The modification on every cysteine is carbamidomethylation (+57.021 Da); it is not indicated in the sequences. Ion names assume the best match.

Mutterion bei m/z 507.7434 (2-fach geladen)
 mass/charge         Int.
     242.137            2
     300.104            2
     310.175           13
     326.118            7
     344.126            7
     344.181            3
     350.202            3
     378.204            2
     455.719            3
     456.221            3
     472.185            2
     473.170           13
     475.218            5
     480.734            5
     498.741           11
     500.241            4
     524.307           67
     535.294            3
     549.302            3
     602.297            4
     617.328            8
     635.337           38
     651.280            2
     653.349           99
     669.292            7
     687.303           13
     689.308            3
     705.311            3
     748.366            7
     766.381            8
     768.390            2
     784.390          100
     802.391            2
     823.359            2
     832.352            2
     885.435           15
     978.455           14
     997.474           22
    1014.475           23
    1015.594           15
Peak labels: 310.18: y2 +YK | 524.31: y3 +K(+86.04) | 653.35: y4 +E | 784.39: y5 +M | 885.44: y6 +T | 705.31: b5 | 635.34: y4-H2O | 766.38: y5-H2O | 344.13: b3-H2O | 473.17: b4-H2O | 687.30: b5-H2O | 498.74: parent-H2O^2 | 1014.48: parent | 344.18: EK(+86.04) internal | 378.20: K(+86.04)Y internal | 475.22: MEK(+86.04) internal
Call: ETMEK(+86.04)YK
How sure: fairly high, 90%
Alternative assignments: none
Modified residues: hydroxyisobutyrylation on K5 | Chemical formula: C44H71N9O16S | Mass error: -1.7 ppm | Matched intensity: 77% | Bonds covered: 5 of 6 | Taxon: Mus musculus | Neutral mass: 1013.472 Da | Order not shown by the fragments: Y6-K7

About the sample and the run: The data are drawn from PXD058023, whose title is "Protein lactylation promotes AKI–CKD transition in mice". Sample from Mus musculus. The sample: material: kidney. Protease for the digest: trypsin. Spectra from timsTOF Pro. Note that fragments of known charge are reported as if singly charged.